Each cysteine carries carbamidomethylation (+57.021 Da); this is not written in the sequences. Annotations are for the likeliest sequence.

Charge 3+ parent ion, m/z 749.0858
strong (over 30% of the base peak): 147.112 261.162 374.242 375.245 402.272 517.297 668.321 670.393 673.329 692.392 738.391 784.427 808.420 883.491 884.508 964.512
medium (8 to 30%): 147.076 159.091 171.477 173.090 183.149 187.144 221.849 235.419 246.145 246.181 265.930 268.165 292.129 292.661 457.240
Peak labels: y1 147.112; y2 246.181; y4 402.272; y5 517.297; y7 808.420; y9 964.512; b4 457.240; b7 784.427; b8 883.491; internal AT 173.090; internal YQ 292.129
Peptide: VDKNVLDVLATIGVYQDGVVK [90%]
Formula: C101H169N25O32
Theoretical neutral mass: 2244.2365 Da
Precursor mass error: -0.4 ppm
Matched intensity: 48%
Cleavages seen: 9 of 20
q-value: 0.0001
Organism: Madurella mycetomatis

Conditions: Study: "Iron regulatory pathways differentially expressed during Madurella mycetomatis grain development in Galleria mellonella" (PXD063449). Species of origin: Madurella mycetomatis. Conditions of this sample: strain: MM55; material: mycelia; treatment: iron limitation; time: 7 days; medium: iron-deplete yeast nitrogen base with glucose and glutamine, pH 6.5; extract: SDS lysate, FASP tryptic digest. The enzyme used for digestion was trypsin. MS2 spectra: HCD, acquired on Q Exactive.